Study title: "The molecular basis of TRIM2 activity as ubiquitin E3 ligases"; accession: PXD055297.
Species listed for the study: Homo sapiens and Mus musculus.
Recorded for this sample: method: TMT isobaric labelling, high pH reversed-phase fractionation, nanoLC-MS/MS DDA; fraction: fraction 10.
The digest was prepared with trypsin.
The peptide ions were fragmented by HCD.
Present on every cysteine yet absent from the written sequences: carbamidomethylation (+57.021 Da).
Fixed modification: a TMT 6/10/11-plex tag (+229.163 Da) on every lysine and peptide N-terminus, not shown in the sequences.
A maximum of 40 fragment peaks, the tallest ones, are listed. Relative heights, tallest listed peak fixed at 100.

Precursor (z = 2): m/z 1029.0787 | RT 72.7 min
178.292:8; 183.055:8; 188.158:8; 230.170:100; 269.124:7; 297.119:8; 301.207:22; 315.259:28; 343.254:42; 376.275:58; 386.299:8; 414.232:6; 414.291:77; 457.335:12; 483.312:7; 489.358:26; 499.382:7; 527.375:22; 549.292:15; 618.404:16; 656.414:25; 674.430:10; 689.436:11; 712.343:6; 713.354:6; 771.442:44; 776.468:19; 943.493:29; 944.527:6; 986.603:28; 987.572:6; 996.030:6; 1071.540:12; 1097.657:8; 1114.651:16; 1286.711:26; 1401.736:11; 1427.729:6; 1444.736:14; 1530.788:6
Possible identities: {"IAIEN(deam)GDQPLSAELK": "high, 99%"}
Mods: deamidation on N5 | Calculated mass: 2056.1458 Da | Precursor error: -1.4 ppm | Explained intensity: 78% | Bonds covered: 12 of 14 | Observed mass: 2056.143 Da
Assignments:
178.292:8 unassigned; 183.055:8 unassigned; 188.158:8 unassigned; 230.170:100 intact tag; 269.124:7 unassigned; 297.119:8 unassigned; 301.207:22 unassigned; 315.259:28 a1; 343.254:42 b1; 376.275:58 y1; 386.299:8 a2; 414.232:6 unassigned; 414.291:77 b2; 457.335:12 unassigned; 483.312:7 unassigned; 489.358:26 y2; 499.382:7 a3; 527.375:22 b3; 549.292:15 unassigned; 618.404:16 y3; 656.414:25 b4; 674.430:10 unassigned; 689.436:11 y4; 712.343:6 unassigned; 713.354:6 unassigned; 771.442:44 b5; 776.468:19 y5; 943.493:29 b7; 944.527:6 unassigned; 986.603:28 y7; 987.572:6 unassigned; 996.030:6 unassigned; 1071.540:12 b8; 1097.657:8 unassigned; 1114.651:16 y8; 1286.711:26 y10; 1401.736:11 y11; 1427.729:6 unassigned; 1444.736:14 unassigned; 1530.788:6 y12